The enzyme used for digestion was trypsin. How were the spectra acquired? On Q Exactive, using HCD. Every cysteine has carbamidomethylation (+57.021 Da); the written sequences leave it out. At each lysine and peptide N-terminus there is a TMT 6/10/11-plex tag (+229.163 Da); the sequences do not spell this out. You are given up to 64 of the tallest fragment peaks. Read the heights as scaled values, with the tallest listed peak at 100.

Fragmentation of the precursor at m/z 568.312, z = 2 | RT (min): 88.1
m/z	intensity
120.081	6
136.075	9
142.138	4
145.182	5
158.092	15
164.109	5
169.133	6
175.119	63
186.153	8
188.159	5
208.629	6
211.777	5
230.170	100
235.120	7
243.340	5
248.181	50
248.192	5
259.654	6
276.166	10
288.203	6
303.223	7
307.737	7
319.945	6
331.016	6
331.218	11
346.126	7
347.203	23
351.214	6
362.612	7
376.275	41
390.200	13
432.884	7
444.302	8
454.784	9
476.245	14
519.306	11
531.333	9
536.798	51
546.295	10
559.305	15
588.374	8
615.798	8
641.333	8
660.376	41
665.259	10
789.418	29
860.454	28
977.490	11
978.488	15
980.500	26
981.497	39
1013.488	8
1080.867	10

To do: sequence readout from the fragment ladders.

The precursor's neutral mass is 1134.609 Da, given m/z 568.312 and charge 2+.

y ions: C-terminus first, starting mass water plus a proton (19.018):
y1 175.119: +156.101 = R
y2 276.166: +101.047 = T
y3 347.203: +71.037 = A
y4 476.245: +129.042 = E
What is left from the last y ion to MH+: 659.37 = a stretch that the mass alone does not identify

Starting from a proton (1.007), the b series reads from the N-terminus:
b1 331.218: +330.211 = T with the terminal +229.16
b2 444.302: +113.084 = L/I
b3 531.333: +87.031 = S
b4 660.376: +129.043 = E
b5 789.418: +129.042 = E
b6 860.454: +71.036 = A
Delta mass, final b ion to full peptide (MH+ minus water): 257.15 = a gap, perhaps R + T

So the match is TLSEEATR, and its mass works out to 1134.608 Da. The ladders do not distinguish L from I.

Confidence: 99%
Explained peaks:
- 158.092: y1-NH3
- 175.119: y1
- 230.170: tag ion
- 276.166: y2
- 303.223: a1
- 331.218: b1
- 346.126: internal SEE
- 347.203: y3
- 444.302: b2
- 476.245: y4
- 531.333: b3
- 559.305: parent-H2O++
- 660.376: b4
- 789.418: b5
- 860.454: b6